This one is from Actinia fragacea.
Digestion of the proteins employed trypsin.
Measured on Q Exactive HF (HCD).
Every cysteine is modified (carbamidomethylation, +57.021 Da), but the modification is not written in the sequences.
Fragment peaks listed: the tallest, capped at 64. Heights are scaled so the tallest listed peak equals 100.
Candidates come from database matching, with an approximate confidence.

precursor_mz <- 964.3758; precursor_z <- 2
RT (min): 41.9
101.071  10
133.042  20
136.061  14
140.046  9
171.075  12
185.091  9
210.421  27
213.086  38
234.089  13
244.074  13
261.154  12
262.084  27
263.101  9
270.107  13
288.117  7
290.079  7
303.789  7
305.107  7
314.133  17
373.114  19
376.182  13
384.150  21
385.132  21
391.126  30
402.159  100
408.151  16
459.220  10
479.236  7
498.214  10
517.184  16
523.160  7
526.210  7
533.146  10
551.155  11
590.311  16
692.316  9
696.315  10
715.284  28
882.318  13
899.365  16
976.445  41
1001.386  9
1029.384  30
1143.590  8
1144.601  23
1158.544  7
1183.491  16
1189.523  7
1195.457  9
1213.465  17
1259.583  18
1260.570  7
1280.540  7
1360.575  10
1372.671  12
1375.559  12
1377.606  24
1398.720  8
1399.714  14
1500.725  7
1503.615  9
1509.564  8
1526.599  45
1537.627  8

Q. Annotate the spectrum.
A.
y3+ 305.107
y4+ 402.159
y5+ 517.184
y7+ 715.284
y9+ 899.365
y11+ 1183.491
y12+ 1280.540
y13+ 1377.606
y14+ 1537.627
b2+ 262.084
b3+ 391.126
b4+ 551.155
b7+ 882.318
b8+ 1029.384
b10+ 1213.465
b13+ 1526.599
y4-H2O+ 384.150
y4-NH3+ 385.132
y13-NH3+ 1360.575
b2-H2O+ 244.074
b3-H2O+ 373.114
b4-H2O+ 533.146
b10-H2O+ 1195.457
a1+ 133.042
a2+ 234.089
a4+ 523.160
a8+ 1001.386
int(PS) 185.091
int(DP) 213.086
int(PDG) 270.107
int(EC) 290.079
int(PTD) 314.133
int(PPHF) 479.236
int(PSPTD) 498.214
int(PTDPD) 526.210

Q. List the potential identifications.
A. CTECPPHFPSPTDPDGN, 0.99